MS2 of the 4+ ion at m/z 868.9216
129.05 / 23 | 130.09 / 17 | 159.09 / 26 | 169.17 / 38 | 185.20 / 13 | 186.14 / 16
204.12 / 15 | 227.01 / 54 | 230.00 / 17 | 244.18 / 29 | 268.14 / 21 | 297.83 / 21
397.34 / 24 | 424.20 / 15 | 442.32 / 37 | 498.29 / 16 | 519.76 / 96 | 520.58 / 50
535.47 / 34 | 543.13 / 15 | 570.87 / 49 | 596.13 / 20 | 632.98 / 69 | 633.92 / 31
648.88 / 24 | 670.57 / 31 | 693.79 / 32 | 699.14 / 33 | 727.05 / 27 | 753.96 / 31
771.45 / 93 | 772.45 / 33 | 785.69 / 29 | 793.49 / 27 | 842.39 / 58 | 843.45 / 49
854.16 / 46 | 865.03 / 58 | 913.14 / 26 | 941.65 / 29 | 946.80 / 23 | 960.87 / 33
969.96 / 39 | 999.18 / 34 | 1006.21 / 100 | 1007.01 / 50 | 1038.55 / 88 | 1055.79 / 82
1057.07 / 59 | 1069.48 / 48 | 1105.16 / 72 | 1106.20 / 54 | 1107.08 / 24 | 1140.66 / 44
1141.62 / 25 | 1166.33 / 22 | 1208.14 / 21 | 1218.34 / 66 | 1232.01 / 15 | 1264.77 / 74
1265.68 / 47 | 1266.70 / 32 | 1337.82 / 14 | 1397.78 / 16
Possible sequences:
1. RHSSSGSLAWAPDDEVEADVVPEPVAGAQPAAEK	0.90
Molecular formula: C149H230N42O54; Calculated monoisotopic mass: 3471.6543 Da; Precursor mass error: +0.9 ppm; Share of listed intensity explained: 52%; Bond coverage: 12 of 33; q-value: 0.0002; Neutral mass: 3471.657 Da
Explained peaks: 1006.21: b19++; 519.76: y11++; 771.45: y8; 1038.55: y11; 1055.79: b20++; 1264.77: y13; 1105.16: b21++; 632.98: b18+++ or y13++; 1218.34: b23++; 842.39: y9; 570.87: b11++; 1069.48: b10; 1265.68: y13 isotope; 1140.66: b11; 442.32: b9++; 535.47: b10++; 772.45: y8 isotope; 699.14: b7; 941.65: y10; 159.09: imm. W; 913.14: b17++; 1141.62: b11 isotope; 129.05: a1 or y1-H2O; 498.29: y5-NH3

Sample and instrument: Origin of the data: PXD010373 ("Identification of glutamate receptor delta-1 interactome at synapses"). Source organism: Mus musculus. Sample conditions: strain: Swiss; material: brain synaptic membrane fraction; time: postnatal day 15; extract: immunoprecipitation, on-bead tryptic digest. Proteins were subjected to digestion with trypsin. MS2 spectra: HCD, acquired on Orbitrap Fusion Lumos. Fragment tolerance: 0.5 m/z.